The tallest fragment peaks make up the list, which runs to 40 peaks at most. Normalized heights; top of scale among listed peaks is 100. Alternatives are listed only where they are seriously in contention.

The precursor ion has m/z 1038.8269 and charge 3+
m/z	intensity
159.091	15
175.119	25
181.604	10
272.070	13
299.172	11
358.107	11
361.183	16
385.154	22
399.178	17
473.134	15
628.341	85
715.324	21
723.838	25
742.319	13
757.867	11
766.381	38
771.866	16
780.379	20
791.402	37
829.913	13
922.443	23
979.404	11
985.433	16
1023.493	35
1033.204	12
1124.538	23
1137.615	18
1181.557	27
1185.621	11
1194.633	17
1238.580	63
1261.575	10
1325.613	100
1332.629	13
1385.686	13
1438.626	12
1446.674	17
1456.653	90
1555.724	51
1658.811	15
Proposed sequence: C[Pyro-carbamidomethyl]DVDIRKDLYANIVMSGGTTMYPGIADR
Posterior probability: 0.70
Observed mass: 3113.459 Da
Annotated peaks:
159.091	15	?
175.119	25	y1
181.604	10	?
272.070	13	?
299.172	11	internal-ANI
358.107	11	b3
361.183	16	y3
385.154	22	?
399.178	17	?
473.134	15	b4
628.341	85	y6
715.324	21	b12-NH3++
723.838	25	b12++
742.319	13	b6
757.867	11	?
766.381	38	?
771.866	16	b13-NH3++
780.379	20	b13++
791.402	37	y7
829.913	13	b14++
922.443	23	y8
979.404	11	?
985.433	16	b8
1023.493	35	y9
1033.204	12	?
1124.538	23	y10
1137.615	18	?
1181.557	27	y11
1185.621	11	?
1194.633	17	?
1238.580	63	y12
1261.575	10	b10
1325.613	100	y13
1332.629	13	b11
1385.686	13	?
1438.626	12	?
1446.674	17	b12
1456.653	90	y14
1555.724	51	y15
1658.811	15	b14

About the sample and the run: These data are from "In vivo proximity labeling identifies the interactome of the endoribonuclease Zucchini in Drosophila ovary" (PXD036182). Taxonomy: Drosophila melanogaster. The sample: material: ovary; extract: streptavidin-enriched biotinylated peptides. Protease for the digest: trypsin. Spectra were recorded on Orbitrap Eclipse using HCD fragmentation.